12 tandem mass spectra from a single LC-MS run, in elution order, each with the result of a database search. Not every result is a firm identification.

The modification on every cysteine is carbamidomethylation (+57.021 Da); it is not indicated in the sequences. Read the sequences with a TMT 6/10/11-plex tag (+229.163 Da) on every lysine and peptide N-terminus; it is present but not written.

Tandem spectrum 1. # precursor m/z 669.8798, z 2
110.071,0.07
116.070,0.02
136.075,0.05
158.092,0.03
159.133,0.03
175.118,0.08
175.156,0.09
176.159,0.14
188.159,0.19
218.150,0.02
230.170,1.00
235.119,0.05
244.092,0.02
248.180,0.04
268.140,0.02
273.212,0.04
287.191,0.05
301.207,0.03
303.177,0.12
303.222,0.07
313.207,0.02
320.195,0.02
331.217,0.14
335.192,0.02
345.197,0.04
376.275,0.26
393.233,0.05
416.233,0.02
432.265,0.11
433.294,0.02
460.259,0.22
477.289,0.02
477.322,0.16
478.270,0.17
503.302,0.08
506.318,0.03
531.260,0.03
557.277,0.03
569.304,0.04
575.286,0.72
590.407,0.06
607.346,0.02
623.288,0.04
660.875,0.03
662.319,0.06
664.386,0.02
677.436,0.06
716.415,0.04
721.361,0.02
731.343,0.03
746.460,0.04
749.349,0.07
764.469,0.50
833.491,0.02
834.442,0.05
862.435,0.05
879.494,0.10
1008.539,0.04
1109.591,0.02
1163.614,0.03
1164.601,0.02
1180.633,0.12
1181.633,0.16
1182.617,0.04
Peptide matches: {"TEN[+0.9840]SSLTK": 0.99}
Fragment assignments:
230.170	intact tag
575.286	b3
764.469	y5
376.275	y1
460.259	b2
477.322	y2
331.217	b1
432.265	a2
879.494	y6
749.349	b5
303.222	a1
662.319	b4
677.436	y4
590.407	y3
834.442	a6
862.435	b6
1008.539	y7
746.460	y5-H2O
557.277	b3-H2O
731.343	b5-H2O
660.875	precursor-H2O++

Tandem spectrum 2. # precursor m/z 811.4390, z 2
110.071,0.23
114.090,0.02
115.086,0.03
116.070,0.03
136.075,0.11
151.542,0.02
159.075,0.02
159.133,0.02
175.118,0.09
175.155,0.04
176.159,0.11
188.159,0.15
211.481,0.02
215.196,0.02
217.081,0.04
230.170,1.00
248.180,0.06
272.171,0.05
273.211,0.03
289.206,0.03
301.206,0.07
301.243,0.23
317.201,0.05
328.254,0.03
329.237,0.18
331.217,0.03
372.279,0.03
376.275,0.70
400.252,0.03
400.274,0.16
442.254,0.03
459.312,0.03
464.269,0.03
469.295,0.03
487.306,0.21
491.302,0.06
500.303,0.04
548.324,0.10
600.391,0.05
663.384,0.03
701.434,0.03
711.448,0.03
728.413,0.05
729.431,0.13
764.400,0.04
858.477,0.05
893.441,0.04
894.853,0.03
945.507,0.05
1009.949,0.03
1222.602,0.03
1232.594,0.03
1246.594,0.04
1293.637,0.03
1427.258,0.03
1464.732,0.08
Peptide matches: {"VASLEESEGN[+0.9840]K": 0.99}
Fragment assignments:
230.170	intact tag
376.275	y1
301.243	a1
487.306	b3
329.237	b1
400.274	b2
729.431	b5
548.324	y3
491.302	y2
600.391	b4
858.477	b6
945.507	b7
1246.594	b10
217.081	int(ES)
893.441	y6
764.400	y5
1222.602	y9
1293.637	y10
459.312	a3
469.295	b3-H2O
701.434	a5
372.279	a2
159.075	int(AS)

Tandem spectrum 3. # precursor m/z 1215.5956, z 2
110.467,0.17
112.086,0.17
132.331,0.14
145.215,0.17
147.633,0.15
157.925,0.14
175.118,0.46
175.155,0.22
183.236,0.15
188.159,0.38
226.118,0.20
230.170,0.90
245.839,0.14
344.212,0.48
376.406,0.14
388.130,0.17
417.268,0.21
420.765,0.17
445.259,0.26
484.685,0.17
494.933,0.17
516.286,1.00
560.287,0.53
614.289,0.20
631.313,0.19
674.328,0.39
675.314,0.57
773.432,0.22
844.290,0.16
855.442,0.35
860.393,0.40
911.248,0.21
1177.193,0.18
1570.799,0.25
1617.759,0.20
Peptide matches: {"NTN[+0.9840]DANSCQIIIPQN[+0.9840]QVNR": 0.50, "NTN[+0.9840]DANSCQIIIPQNQVN[+0.9840]R": 0.15, "NTNDAN[+0.9840]SCQIIIPQN[+0.9840]QVNR": 0.10, "NTN[+0.9840]DANSCQ[+0.9840]IIIPQNQVNR": 0.05}
Fragment assignments (best match):
516.286	y4
230.170	intact tag
675.314	b4
560.287	b3
344.212	b1
175.118	y1
860.393	b6
445.259	b2
1570.799	y13
417.268	a2
614.289	y5-NH3
226.118	int(PQ)
631.313	y5
112.086	imm(R-NH3)

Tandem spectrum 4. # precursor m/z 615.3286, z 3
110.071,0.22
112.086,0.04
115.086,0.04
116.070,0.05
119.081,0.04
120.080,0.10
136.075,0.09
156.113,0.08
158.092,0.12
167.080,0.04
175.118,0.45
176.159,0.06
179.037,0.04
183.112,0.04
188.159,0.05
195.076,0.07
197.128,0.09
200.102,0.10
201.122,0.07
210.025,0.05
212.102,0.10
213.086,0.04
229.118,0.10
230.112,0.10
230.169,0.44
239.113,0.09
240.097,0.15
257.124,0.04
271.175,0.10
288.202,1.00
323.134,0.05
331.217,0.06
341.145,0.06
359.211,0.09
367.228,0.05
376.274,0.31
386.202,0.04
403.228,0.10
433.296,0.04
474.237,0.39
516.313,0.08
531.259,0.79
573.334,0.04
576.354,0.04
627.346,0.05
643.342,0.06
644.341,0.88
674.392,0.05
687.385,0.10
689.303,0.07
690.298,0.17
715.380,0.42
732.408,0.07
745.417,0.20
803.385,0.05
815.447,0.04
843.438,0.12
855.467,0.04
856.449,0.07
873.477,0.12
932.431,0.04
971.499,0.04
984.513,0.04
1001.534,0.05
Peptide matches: {"EDGLAQQQTQLN[+0.9840]LR": 0.99}
Fragment assignments:
288.202	y2
644.341	b4
531.259	b3
175.118	y1
230.169	intact tag
715.380	b5
474.237	b2
745.417	y6
158.092	y1-NH3
873.477	y7
843.438	b6
200.102	int(AQ)
271.175	y2-NH3
230.112	int(QT)
687.385	a5
229.118	int(LN[+0.9840])
403.228	y3
212.102	int(QT-H2O)
359.211	b1
516.313	y4
201.122	int(LN[+0.9840]-CO)
856.449	y7-NH3
331.217	a1
1001.534	y8
627.346	y5-NH3
815.447	a6
386.202	y3-NH3
971.499	b7
257.124	int(QQ)
855.467	y7-H2O
112.086	imm(R-NH3)
984.513	y8-NH3

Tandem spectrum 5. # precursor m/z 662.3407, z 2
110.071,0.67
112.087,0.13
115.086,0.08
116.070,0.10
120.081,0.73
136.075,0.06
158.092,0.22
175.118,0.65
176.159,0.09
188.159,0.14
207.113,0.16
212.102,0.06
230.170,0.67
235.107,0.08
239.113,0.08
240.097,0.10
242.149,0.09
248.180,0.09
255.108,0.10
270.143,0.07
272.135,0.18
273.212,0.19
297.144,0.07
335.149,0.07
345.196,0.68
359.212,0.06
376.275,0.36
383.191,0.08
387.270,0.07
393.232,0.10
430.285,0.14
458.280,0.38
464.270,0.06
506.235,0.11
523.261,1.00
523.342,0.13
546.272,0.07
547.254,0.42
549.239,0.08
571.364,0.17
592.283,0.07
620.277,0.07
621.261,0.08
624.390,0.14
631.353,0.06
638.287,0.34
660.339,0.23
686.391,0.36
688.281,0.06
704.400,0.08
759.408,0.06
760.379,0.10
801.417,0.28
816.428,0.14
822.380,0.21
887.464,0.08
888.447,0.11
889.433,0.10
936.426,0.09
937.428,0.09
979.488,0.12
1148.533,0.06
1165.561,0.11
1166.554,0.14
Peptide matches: {"DLIDN[+0.9840]SFNR": 0.99}
Fragment assignments:
523.261	y4
120.081	imm(F)
345.196	b1
230.170	intact tag
175.118	y1
458.280	b2
686.391	b4
638.287	y5
801.417	b5
158.092	y1-NH3
272.135	y2-NH3
571.364	b3
207.113	int(SF-CO)
430.285	a2
112.087	imm(R-NH3)
979.488	y8
888.447	b6
506.235	y4-NH3
235.107	int(SF)
621.261	y5-NH3
620.277	y5-H2O

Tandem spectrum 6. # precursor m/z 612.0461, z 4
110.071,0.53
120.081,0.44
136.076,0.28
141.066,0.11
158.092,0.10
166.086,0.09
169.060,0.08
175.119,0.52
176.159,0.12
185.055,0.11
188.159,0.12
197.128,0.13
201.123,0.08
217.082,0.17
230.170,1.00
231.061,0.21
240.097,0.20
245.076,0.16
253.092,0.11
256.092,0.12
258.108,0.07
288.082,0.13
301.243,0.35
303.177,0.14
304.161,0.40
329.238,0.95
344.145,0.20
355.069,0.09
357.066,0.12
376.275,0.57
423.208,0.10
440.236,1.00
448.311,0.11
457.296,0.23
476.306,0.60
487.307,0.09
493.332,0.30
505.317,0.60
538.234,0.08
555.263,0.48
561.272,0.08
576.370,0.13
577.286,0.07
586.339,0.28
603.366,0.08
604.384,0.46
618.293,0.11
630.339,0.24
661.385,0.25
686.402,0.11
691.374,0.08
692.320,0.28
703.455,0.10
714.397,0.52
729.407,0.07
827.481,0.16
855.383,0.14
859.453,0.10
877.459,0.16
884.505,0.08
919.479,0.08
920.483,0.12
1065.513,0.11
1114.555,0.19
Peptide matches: {"VFQGTDEQLN[+0.9840]DLYHN[+0.9840]HQR": 0.70, "VFQGTDEQ[+0.9840]LNDLYHN[+0.9840]HQR": 0.15}
Fragment assignments (best match):
440.236	y3
230.170	intact tag
329.238	b1
476.306	b2
110.071	imm(H)
175.119	y1
555.263	y4
120.081	imm(F)
301.243	a1
136.076	imm(Y)
692.320	y5
661.385	b4
231.061	int(N[+0.9840]D)
240.097	int(EQ-H2O)
344.145	int(LN[+0.9840]D)
217.082	int(TD)
245.076	int(DE)
877.459	b6
855.383	y6
303.177	y2
576.370	a3
253.092	int(HN[+0.9840])
448.311	a2
423.208	y3-NH3
158.092	y1-NH3
859.453	b6-H2O
538.234	y4-NH3
258.108	int(EQ)

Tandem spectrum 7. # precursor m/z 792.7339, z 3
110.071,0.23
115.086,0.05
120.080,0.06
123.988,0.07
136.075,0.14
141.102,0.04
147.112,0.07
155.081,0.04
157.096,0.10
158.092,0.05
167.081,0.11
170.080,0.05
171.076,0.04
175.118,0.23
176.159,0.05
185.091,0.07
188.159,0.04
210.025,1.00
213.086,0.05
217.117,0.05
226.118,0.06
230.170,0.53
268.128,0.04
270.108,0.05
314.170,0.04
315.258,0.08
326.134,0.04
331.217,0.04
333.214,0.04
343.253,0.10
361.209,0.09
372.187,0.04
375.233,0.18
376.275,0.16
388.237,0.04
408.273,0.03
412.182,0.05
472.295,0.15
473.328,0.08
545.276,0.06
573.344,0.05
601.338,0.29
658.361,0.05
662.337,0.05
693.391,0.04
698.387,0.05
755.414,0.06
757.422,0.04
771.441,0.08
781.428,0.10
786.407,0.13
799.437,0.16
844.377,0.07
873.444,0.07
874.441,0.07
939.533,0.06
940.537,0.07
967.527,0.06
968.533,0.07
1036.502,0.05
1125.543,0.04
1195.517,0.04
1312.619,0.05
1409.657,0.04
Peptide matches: {"LEEPTPAPSTSYSPQADSLR via the M+1 peak": 0.85}
Fragment assignments:
230.170	intact tag
601.338	b3
175.118	y1
375.233	y3
799.437	b5
472.295	b2
136.075	imm(Y)
786.407	y7
343.253	b1
781.428	b5-H2O
315.258	a1
771.441	a5
874.441	y8 M+1
873.444	y8
968.533	b7 M+1
940.537	a7 M+1
967.527	b7
939.533	a7
698.387	b4
573.344	a3
158.092	y1-NH3
412.182	int(PQAD)
1036.502	y9

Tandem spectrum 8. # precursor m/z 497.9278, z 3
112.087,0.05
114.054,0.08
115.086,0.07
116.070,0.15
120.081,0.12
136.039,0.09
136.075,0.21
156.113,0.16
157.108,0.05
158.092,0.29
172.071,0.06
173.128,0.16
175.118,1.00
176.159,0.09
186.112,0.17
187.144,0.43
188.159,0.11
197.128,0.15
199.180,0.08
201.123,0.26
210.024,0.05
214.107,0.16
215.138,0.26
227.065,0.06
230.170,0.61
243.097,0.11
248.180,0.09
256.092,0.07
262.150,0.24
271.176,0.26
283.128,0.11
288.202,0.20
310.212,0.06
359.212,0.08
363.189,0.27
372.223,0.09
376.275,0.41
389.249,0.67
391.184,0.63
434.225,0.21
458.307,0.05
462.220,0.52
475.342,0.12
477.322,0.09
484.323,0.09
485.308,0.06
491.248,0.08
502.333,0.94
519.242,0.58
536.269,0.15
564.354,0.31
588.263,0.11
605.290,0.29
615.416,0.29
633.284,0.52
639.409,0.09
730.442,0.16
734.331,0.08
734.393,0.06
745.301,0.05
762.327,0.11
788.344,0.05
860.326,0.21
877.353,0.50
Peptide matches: unknown

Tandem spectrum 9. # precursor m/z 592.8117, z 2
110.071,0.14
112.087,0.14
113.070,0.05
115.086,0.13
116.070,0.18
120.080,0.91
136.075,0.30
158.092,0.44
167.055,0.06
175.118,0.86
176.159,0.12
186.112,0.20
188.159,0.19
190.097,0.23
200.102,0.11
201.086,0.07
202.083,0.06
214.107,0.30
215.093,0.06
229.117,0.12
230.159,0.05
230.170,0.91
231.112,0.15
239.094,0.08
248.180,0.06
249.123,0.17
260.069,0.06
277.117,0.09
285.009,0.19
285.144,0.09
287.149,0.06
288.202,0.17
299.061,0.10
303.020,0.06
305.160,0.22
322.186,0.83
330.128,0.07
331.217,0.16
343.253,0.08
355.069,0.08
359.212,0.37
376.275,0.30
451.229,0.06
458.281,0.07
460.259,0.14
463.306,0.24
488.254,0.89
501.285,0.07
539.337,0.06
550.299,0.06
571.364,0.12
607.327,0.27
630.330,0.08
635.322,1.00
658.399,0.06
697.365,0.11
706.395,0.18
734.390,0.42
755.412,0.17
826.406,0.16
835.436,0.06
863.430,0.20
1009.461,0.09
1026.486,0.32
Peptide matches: {"EQ[+0.9840]FVEFR": 0.99}
Fragment assignments:
635.322	b3
120.080	imm(F)
230.170	intact tag
488.254	b2
175.118	y1
322.186	y2
158.092	y1-NH3
734.390	b4
359.212	b1
607.327	a3
305.160	y2-NH3
863.430	b5
706.395	a4
249.123	int(Q[+0.9840]F-CO)
331.217	a1
826.406	y6
112.087	imm(R-NH3)
460.259	a2
229.117	int(VE)
697.365	y5
277.117	int(Q[+0.9840]F)
835.436	a5
550.299	y4
451.229	y3

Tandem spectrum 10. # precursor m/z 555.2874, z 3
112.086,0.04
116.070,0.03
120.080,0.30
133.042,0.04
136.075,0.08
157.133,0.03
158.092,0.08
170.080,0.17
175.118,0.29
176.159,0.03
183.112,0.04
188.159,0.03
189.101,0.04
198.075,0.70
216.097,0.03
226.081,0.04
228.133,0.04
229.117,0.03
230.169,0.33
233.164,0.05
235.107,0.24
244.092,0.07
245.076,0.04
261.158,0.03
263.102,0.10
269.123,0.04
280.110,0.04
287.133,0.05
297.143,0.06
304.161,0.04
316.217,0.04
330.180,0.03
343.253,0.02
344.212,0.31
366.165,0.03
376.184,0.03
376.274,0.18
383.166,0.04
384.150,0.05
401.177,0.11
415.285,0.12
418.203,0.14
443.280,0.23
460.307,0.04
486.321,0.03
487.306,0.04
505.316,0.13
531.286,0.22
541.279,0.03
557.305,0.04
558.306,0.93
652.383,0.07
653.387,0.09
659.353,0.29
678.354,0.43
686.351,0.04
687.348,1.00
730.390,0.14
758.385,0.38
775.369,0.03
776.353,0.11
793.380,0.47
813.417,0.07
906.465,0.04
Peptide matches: {"NVDEAIN[+0.9840]FINER": 0.99}
Fragment assignments:
687.348	b4
558.306	b3
793.380	y6
678.354	y5
758.385	b5
230.169	intact tag
344.212	b1
120.080	imm(F)
659.353	a4
175.118	y1
235.107	int(N[+0.9840]F-CO)
443.280	b2
531.286	y4
418.203	y3
730.390	a5
415.285	a2
776.353	y6-NH3
401.177	y3-NH3
263.102	int(N[+0.9840]F)
158.092	y1-NH3
244.092	int(NE)
233.164	int(FI-CO)
287.133	y2-NH3
304.161	y2
316.217	a1
228.133	int(IN)
245.076	int(DE)
906.465	y7
226.081	int(NE-H2O)
112.086	imm(R-NH3)
216.097	int(NE-CO)
229.117	int(IN[+0.9840])
261.158	int(FI)
775.369	y6-H2O
376.184	int(IN[+0.9840]F)
541.279	b3-NH3

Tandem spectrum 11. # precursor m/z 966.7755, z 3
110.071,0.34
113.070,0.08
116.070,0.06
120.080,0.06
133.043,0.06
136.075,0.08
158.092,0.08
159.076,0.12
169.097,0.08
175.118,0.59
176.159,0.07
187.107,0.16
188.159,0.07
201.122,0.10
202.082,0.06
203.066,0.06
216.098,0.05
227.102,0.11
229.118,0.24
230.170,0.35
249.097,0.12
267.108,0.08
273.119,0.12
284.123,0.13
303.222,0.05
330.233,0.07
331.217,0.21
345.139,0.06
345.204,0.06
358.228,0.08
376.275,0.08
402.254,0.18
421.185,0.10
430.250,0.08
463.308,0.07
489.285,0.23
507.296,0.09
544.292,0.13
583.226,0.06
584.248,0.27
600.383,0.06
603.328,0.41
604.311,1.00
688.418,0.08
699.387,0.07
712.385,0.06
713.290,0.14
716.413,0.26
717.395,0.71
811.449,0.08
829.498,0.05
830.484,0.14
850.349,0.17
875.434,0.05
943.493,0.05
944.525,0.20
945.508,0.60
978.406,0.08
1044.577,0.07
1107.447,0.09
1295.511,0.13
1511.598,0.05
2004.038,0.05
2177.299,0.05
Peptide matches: {"TASN[+0.9840]IIDVSAADSQGMEQHEYMDR": 0.95}
Fragment assignments:
604.311	b4
717.395	b5
945.508	b7
175.118	y1
230.170	intact tag
110.071	imm(H)
584.248	y4
229.118	int(N[+0.9840]I)
489.285	b3
331.217	b1
402.254	b2
850.349	y6
187.107	int(VS)
830.484	b6
713.290	y5
1295.511	y10
273.119	y2-NH3
249.097	int(HE-H2O)
159.076	int(AS)
421.185	y3
201.122	int(N[+0.9840]I-CO)
1107.447	y8
978.406	y7
136.075	imm(Y)
158.092	y1-NH3
267.108	int(HE)
169.097	int(VS-H2O)
699.387	b5-H2O
1044.577	b8
345.139	int(SAAD)
203.066	int(SN[+0.9840])
216.098	int(SQ)
303.222	a1

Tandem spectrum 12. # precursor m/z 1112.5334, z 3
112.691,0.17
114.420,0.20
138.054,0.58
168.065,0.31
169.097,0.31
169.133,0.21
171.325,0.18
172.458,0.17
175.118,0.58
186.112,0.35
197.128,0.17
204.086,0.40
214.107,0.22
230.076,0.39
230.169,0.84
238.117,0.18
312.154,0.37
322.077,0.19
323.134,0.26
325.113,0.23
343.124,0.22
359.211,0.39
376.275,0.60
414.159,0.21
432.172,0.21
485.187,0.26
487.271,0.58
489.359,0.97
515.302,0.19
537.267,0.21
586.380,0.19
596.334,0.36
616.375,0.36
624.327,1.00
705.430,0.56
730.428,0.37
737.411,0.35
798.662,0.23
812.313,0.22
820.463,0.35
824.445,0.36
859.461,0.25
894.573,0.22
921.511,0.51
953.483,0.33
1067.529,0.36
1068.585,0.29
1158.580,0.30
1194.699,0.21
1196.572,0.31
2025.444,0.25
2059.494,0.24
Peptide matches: {"EQHLSENEPVDTN[+0.9840]SDN[+0.9840]NLFTDTDLK": 0.25, "EQHLSENEPVDTNSDN[+0.9840]N[+0.9840]LFTDTDLK": 0.20, "EQHLSENEPVDTN[+0.9840]SDNN[+0.9840]LFTDTDLK": 0.20, "EQHLSENEPVDTNSDN[+0.9840]NLFTDTDLK via the M+1 peak": 0.10}
Fragment assignments (best match):
624.327	b3
489.359	y2
230.169	intact tag
376.275	y1
487.271	b2
705.430	y4
921.511	y6
230.076	int(N[+0.9840]N)
359.211	b1
312.154	int(PVD)
1067.529	b7
824.445	b5
596.334	a3
737.411	b4
820.463	y5
953.483	b6
1196.572	b8
1068.585	y7
169.133	int(PV-CO)
586.380	y3-H2O
197.128	int(PV)

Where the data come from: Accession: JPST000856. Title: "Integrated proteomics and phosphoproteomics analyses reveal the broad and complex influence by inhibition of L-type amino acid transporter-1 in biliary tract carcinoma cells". Biological source: Homo sapiens. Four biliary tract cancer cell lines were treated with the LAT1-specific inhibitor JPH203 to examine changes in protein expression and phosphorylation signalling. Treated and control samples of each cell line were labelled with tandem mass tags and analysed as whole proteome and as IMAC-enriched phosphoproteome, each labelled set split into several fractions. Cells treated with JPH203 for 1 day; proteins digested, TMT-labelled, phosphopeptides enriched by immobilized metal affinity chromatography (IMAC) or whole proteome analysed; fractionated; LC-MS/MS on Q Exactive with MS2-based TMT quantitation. Conditions of this sample: strain: KKU-100; material: biliary tract cancer cells; extract: whole proteome. The digesting enzyme was trypsin. The measurements were made on Q Exactive.